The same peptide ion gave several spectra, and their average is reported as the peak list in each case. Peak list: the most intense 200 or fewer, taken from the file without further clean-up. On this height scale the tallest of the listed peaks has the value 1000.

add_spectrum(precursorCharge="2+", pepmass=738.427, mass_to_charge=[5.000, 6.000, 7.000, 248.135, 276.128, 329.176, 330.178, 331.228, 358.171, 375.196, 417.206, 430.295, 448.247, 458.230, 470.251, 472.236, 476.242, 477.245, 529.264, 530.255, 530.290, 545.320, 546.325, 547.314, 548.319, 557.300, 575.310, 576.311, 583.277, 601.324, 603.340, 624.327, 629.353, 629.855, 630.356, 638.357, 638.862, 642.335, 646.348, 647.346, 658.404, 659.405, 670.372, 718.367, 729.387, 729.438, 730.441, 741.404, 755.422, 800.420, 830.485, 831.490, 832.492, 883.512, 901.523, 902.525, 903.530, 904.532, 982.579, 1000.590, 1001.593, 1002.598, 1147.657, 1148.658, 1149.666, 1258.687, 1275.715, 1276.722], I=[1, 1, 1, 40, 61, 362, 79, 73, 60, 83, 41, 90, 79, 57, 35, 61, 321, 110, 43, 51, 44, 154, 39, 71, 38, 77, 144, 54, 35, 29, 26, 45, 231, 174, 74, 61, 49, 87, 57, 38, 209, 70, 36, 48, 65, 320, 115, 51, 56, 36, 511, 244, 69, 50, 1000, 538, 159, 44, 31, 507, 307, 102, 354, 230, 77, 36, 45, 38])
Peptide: SLQFVATAIDVALK
Confidence in the match: 99%
Modified residues: none | Chemical formula: C68H114N16O20 | Explained intensity: 91%
Peak identities: 901.523 [y9] | 902.525 [y9 iso1] | 830.485 [y8] | 1000.590 [y10] | 329.176 [b3] | 1147.657 [y11] | 476.242 [b4] | 729.438 [y7] | 1001.593 [y10 iso1] | 831.490 [y8 iso1] | 629.353 [y12-18^2] | 1148.658 [y11 iso1] | 658.404 [y6] | 629.855 [y12-18^2 iso1] | 903.530 [y9 iso2] | 545.320 [y5] | 575.310 [b5] | 730.441 [y7 iso1] | 477.245 [b4 iso1] | 1002.598 [y10 iso2] | 430.295 [y4] | 375.196 [int QFV] | 448.247 [a4] | 330.178 [b3 iso1] | 557.300 [b5-18] | 1149.666 [y11 iso2] | 630.356 [y12-18^2 iso2] | 331.228 [y3] | 547.314 [a5] | 659.405 [y6 iso1] | 832.492 [y8 iso2] | 729.387 [b7-18] | 276.128 [int QF] | 638.357 [y12^2] | 646.348 [b6] | 458.230 [b4-18] | 576.311 [b5 iso1] | 883.512 [y9-18] | 638.862 [y12^2 iso1] | 1275.715 [y12] | 904.532 [y9 iso3] | 248.135 [int QF-28] | 546.325 [y5 iso1] | 1276.722 [y12 iso1] | 548.319 [a5 iso1] | 647.346 [b6 iso1] | 1258.687 [y12-17] | 800.420 [b8-18] | 982.579 [y10-18]

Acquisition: The sample is from Zea mays. Peptides were fragmented with CID.